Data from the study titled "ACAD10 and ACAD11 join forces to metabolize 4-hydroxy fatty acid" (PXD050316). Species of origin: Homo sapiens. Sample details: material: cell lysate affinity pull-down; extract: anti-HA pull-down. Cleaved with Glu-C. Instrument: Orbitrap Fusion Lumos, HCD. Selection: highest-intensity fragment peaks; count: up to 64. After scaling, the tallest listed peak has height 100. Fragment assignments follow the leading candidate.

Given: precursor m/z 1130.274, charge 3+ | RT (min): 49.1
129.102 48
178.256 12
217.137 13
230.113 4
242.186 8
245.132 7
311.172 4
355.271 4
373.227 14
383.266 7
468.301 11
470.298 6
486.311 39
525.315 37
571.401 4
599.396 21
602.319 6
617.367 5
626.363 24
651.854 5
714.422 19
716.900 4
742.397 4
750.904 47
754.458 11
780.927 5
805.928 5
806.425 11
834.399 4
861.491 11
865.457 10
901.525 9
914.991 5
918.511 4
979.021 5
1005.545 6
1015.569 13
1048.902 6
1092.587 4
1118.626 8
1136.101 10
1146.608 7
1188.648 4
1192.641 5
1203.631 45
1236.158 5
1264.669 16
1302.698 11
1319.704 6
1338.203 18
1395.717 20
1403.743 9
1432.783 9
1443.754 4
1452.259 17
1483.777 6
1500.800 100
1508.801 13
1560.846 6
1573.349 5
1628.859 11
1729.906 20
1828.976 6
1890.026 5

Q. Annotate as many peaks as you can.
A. 217.137 is a2, 230.113 is internal-TQ, 242.186 is internal-LK, 245.132 is b2, 355.271 is internal-LKL, 373.227 is b3, 468.301 is b4-H2O, 470.298 is internal-KLLD, 486.311 is b4, 525.315 is y5, 571.401 is a5, 599.396 is b5, 602.319 is y11++, 626.363 is y6, 651.854 is y12++, 714.422 is b6, 716.900 is b13++, 742.397 is y14-NH3++, 750.904 is y14++, 754.458 is y7, 780.927 is b14++, 805.928 is y15-H2O++, 806.425 is y15-NH3++, 861.491 is b7, 865.457 is y16++, 901.525 is y8, 914.991 is y17++, 918.511 is b8, 979.021 is y18++, 1005.545 is b9, 1015.569 is y9, 1048.902 is y29+++, 1092.587 is y20++, 1118.626 is b10, 1136.101 is y21++, 1146.608 is y10, 1192.641 is y22++, 1203.631 is y11, 1236.158 is y23++, 1264.669 is y24++, 1302.698 is y12, 1319.704 is b12, 1338.203 is y25++, 1395.717 is y26++, 1403.743 is y13, 1432.783 is b13, 1443.754 is y27-NH3++, 1452.259 is y27++, 1483.777 is y14-NH3, 1500.800 is y14, 1508.801 is y28++, 1560.846 is b14, 1628.859 is y15, 1729.906 is y16, 1828.976 is y17

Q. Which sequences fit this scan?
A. MLKLLDFGSLSNLQVTQPTVGMNFKTPRGPV
Certainty: high, 99%